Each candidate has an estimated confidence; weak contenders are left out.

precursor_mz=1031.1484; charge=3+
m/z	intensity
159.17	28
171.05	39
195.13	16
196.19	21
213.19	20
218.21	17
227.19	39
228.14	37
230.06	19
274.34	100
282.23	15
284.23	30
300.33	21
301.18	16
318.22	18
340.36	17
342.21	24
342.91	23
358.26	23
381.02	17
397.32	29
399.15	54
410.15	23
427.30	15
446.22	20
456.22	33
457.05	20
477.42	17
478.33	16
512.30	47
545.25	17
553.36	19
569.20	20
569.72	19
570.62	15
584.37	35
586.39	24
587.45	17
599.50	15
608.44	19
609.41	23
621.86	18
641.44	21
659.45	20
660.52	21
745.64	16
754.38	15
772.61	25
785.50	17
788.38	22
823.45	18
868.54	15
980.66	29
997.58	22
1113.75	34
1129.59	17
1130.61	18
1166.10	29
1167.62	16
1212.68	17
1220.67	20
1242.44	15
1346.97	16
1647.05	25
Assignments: none
Sequence: no peptide assigned
Observed mass: 3090.423 Da

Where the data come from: The protease here was trypsin. MS2 fragmentation method: HCD. The fragment scans are low resolution (about ±0.5 m/z).